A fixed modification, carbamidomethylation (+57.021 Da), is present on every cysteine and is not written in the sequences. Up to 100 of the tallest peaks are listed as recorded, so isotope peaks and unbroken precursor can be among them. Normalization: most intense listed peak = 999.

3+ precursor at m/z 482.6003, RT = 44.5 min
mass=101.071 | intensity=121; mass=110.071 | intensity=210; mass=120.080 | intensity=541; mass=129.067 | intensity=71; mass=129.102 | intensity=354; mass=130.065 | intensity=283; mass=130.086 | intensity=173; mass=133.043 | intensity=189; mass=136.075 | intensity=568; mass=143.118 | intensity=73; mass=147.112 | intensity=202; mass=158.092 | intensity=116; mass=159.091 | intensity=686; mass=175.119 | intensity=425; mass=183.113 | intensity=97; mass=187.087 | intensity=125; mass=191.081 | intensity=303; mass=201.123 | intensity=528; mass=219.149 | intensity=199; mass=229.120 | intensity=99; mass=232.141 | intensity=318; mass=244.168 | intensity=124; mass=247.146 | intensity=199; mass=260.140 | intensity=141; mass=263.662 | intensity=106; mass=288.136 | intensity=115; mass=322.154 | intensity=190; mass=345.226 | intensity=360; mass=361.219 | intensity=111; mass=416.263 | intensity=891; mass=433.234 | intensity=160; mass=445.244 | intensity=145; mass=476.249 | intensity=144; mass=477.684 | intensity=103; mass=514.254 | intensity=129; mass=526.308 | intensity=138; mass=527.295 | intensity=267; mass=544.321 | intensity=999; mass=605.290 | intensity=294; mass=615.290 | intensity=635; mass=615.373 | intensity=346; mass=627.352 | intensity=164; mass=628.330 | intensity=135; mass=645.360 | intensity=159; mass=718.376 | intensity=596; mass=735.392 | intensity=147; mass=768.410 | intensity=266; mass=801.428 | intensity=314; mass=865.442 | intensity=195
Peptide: SKTQVTWAQALGR (0.99)
Modified residues: none; Molecular formula: C63H104N20O19; Cleavages seen: 7 of 12; Source protein: Signal peptidase (TGME49_214090, S8EZH5); Taxon: Toxoplasma gondii; Precursor neutral mass: 1444.779 Da
Ions assigned:
101.071 → immonium Q
158.092 → y1-NH3
159.091 → immonium W
175.119 → y1
232.141 → y2
345.226 → y3
416.263 → y4
445.244 → b4
527.295 → y5-NH3
544.321 → y5
627.352 → b6-H2O
628.330 → b6-NH3
645.360 → b6

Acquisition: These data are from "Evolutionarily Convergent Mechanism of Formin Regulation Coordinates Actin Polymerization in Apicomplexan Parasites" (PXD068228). The origin of the sample is Toxoplasma gondii ME49. The digesting enzyme was trypsin. Acquisition instrument: Orbitrap Eclipse.